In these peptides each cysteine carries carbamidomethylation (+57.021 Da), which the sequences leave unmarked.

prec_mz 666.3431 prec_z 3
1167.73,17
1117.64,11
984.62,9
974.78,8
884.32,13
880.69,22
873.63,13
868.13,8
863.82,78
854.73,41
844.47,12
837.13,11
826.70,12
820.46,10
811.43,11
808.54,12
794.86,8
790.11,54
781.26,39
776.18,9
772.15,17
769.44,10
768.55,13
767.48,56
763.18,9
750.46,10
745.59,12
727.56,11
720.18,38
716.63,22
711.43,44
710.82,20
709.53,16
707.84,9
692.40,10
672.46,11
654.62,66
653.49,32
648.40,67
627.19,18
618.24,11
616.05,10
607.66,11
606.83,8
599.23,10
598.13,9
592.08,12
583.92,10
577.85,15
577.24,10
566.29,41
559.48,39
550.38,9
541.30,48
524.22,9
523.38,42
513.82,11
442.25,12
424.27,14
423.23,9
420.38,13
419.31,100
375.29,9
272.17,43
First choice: ETQTVSVVCLLNSFFPR
Probability correct: 99%
Modifications: only the fixed ones; Molecular formula: C89H141N23O27S; Calculated monoisotopic mass: 1996.0088 Da; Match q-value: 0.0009
Peak labels: 272.17 is y2, 419.31 is y3, 566.29 is y4, 653.49 is y5, 767.48 is y6, 880.69 is y7, 577.24 is y9^2, 627.19 is y10^2, 720.18 is y12^2, 884.32 is y15^2, 745.59 is b7, 844.47 is b8, 1117.64 is b10, 616.05 is b11^2, 716.63 is b13^2, 790.11 is b14^2, 863.82 is b15^2, 750.46 is y6-NH3, 442.25 is b4-H2O, 541.30 is b5-H2O, 550.38 is b10-H2O^2, 606.83 is b11-H2O^2, 781.26 is b14-H2O^2, 854.73 is b15-H2O^2, 559.48 is b10^2 or b5, 420.38 is y3 13C, 768.55 is y6 13C

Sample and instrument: Origin (species): Sus scrofa domesticus. Sample details: material: decellularized breast fatty tissue extracellular matrix. Proteolytic enzyme: trypsin. Acquired on LTQ Orbitrap Elite. Expect fragment mass errors of up to 0.5 m/z.